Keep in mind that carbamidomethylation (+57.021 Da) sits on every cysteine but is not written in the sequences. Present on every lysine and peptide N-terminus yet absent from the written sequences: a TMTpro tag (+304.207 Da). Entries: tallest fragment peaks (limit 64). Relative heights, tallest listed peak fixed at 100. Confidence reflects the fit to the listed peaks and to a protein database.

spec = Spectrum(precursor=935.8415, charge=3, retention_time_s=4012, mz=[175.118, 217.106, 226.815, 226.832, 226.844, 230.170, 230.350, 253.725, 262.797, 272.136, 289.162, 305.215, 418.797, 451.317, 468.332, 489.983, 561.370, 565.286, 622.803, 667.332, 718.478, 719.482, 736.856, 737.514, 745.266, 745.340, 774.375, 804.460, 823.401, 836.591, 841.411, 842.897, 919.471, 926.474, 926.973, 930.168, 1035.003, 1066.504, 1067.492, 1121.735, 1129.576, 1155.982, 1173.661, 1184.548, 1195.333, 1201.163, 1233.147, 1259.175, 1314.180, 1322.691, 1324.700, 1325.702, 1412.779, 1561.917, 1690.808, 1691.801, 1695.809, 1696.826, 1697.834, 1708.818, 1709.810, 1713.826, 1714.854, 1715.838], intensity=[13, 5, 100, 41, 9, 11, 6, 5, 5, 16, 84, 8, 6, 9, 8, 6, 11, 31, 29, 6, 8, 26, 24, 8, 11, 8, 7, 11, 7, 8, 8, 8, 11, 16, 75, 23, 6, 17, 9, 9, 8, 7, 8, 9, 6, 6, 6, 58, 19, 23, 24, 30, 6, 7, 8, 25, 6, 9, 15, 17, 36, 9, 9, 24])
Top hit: KVVWPDLDDAQRQELDNR
Certainty: 99%
Also possible: n/a
Mods: only the fixed ones; Chemical formula: C110[13C]14H199N31[15N]4O38; Cleavages seen: 10 of 17; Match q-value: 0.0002; Precursor neutral mass: 2804.503 Da; Stretches of unproven order: P5-D6, L7-D8, A10-R12, Q13-D16
Interpreted peaks:
289.162 → y(2)
1259.175 → b(16)^2+
565.286 → y(9)^2+
622.803 → y(10)^2+
736.856 → y(12)^2+
930.168 → prec-NH3^3+
272.136 → y(2)-NH3
175.118 → y(1)
561.370 → b(4)^2+
1121.735 → b(4)
468.332 → b(3)^2+
836.591 → b(2)
737.514 → b(1)
1129.576 → y(9)
842.897 → y(14)^2+
305.215 → tag ion
1561.917 → b(8)
774.375 → y(6)
418.797 → b(2)^2+
1035.003 → y(17)^2+

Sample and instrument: The digesting enzyme was trypsin. Which instrument? Orbitrap Fusion Lumos.